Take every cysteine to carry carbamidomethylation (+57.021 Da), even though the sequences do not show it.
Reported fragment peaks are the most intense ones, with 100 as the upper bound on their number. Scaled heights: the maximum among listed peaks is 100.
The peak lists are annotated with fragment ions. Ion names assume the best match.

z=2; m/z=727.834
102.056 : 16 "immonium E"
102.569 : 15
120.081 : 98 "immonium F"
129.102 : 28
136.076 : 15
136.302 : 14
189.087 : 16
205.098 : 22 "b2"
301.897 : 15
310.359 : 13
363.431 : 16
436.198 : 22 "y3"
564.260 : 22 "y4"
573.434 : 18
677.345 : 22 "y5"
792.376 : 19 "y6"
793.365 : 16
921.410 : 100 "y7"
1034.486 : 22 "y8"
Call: FGESIEDLQTCR - 0.99
Matched intensity: 67% | Cleavages seen: 7 of 11 | Neutral mass: 1453.653 Da

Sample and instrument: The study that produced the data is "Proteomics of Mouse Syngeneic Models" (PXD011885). Origin (species): Mus musculus. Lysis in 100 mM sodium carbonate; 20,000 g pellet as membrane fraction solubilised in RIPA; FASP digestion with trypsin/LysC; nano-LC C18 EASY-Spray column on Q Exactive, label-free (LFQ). Recorded for this sample: strain: RENCA; tumor type: renal cancer; extract: membrane-enriched fraction. The protease used was trypsin. The measurements used Q Exactive as the mass spectrometer and HCD for fragmentation.